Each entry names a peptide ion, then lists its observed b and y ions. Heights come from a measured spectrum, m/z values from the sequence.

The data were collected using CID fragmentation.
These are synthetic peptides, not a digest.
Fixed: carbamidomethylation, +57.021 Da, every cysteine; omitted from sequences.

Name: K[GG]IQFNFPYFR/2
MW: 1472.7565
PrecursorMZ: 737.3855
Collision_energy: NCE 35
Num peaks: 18
322.187 5 y2
356.229 19 b2
373.203 1 b5 2+
484.288 24 b3
485.251 11 y3
582.303 100 y4
631.356 15 b4
650.330 2 b9 2+
729.372 42 y5
745.399 5 b5
843.415 33 y6
892.468 47 b6
989.520 3 b7
990.483 56 y7
1118.542 86 y8
1152.584 4 b8
1231.626 3 y9
1299.652 8 b9

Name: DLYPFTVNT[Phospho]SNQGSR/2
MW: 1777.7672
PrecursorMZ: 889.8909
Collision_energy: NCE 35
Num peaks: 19
319.172 2 y3
392.182 2 b3
447.231 1 y4
561.274 2 y5
572.243 1 y10 2+
636.303 4 b5
645.777 14 y11 2+
648.306 4 y6
694.304 100 y12 2+
737.350 2 b6
775.835 23 y13 2+
829.320 2 y7
832.377 4 y14 2+
836.419 2 b7
943.363 8 y8
1042.431 4 y9
1143.479 6 y10
1290.547 1 y11
1387.600 7 y12

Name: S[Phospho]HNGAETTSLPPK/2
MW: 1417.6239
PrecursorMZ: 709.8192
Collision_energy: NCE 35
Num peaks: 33
244.166 18 y2
305.065 20 b2
321.695 10 y6 2+
338.608 3 b6 2+
341.218 100 y3
372.219 5 y7 2+
389.132 3 b7 2+
419.107 2 b3
439.656 7 b8 2+
454.302 7 y4
472.258 8 y9 2+
476.129 4 b4
483.172 2 b9 2+
500.769 6 y10 2+
539.714 7 b10 2+
541.334 8 y5
547.166 5 b5
557.791 1 y11 2+
588.240 7 b11 2+
626.320 11 y12 2+
636.766 7 b12 2+
642.382 10 y6
676.209 34 b6
743.430 15 y7
777.256 4 b7
872.472 18 y8
878.304 6 b8
943.509 9 y9
1000.531 69 y10
1078.420 39 b10
1114.574 20 y11
1175.473 6 b11
1272.526 4 b12

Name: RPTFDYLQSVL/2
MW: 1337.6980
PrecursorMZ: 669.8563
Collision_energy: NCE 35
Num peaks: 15
231.170 1 y2
318.202 3 y3
446.261 3 y4
447.229 3 b7 2+
502.277 3 b4
511.259 9 b8 2+
554.775 21 b9 2+
559.345 4 y5
604.309 100 b10 2+
617.304 5 b5
780.367 4 b6
893.452 9 b7
1021.510 13 b8
1108.542 9 b9
1207.611 1 b10

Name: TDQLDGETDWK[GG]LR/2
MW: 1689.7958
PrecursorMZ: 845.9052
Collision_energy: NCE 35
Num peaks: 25
288.203 13 y2
345.140 17 b3
458.225 13 b4
530.341 49 y3
531.272 6 y7 2+
559.783 2 y8 2+
573.251 24 b5
617.297 3 y9 2+
630.273 3 b6
673.839 6 y10 2+
716.420 58 y4
737.868 28 y11 2+
759.316 21 b7
795.381 6 y12 2+
831.447 32 y5
860.363 4 b8
932.495 84 y6
975.390 17 b9
1061.537 17 y7
1118.559 100 y8
1161.469 14 b10
1233.586 84 y9
1346.670 24 y10
1403.607 12 b11
1516.691 13 b12

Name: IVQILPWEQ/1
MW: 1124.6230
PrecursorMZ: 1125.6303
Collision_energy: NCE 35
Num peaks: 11
341.218 1 b3
454.302 5 b4
559.251 100 y4
567.386 19 b5
664.439 1 b6
672.335 18 y5
785.419 6 y6
850.519 7 b7
913.478 8 y7
979.561 51 b8
1012.546 1 y8

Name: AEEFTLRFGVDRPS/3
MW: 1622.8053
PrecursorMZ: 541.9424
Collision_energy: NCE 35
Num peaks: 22
201.087 12 b2
330.130 4 b3
359.204 1 y3
389.198 2 y7 2+
424.219 10 b7 2+
467.249 6 y8 2+
474.231 6 y4
477.198 4 b4
497.753 6 b8 2+
523.791 9 y9 2+
526.264 4 b9 2+
573.299 4 y5
574.315 17 y10 2+
575.798 5 b10 2+
578.246 2 b5
630.321 6 y6
647.849 23 y11 2+
691.330 1 b6
711.362 1 b12 2+
712.370 100 y12 2+
777.389 11 y7
847.431 2 b7

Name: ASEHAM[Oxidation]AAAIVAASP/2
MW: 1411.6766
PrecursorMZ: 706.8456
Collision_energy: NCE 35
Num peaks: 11
444.245 2 y5
534.761 2 b11 2+
563.290 7 y12 2+
570.279 6 b12 2+
605.798 14 b13 2+
627.811 2 y13 2+
649.314 100 b14 2+
969.446 2 b10
1068.514 2 b11
1210.589 2 b13
1297.620 2 b14

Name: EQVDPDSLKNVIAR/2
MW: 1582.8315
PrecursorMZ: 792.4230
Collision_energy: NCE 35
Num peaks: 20
258.108 3 b2
359.240 3 y3
450.785 5 y8 2+
458.309 3 y4
472.204 3 b4
556.825 100 y10 2+
572.352 11 y5
614.338 10 y11 2+
663.872 16 y12 2+
684.284 2 b6
700.446 11 y6
727.902 7 y13 2+
813.531 5 y7
884.400 3 b8
900.562 18 y8
1015.589 2 y9
1112.642 77 y10
1225.606 2 b11
1227.669 13 y11
1326.738 5 y12

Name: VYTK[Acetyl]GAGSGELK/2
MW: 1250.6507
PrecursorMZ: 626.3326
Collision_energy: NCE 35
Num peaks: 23
260.197 9 y2
263.139 12 b2
364.187 8 b3
389.239 2 y3
444.743 6 y9 2+
446.261 9 y4
495.267 100 y10 2+
533.293 8 y5
534.292 10 b4
576.798 19 y11 2+
590.314 30 y6
591.314 9 b5
661.352 15 y7
662.351 13 b6
718.373 79 y8
719.372 18 b7
806.404 3 b8
863.426 1 b9
888.479 24 y9
989.526 55 y10
992.468 9 b10
1105.552 9 b11
1152.589 1 y11

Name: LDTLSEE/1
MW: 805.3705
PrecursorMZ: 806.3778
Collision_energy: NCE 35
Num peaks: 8
330.166 12 b3
364.135 10 y3
443.250 17 b4
477.219 9 y4
530.282 25 b5
578.267 24 y5
659.325 100 b6
693.294 2 y6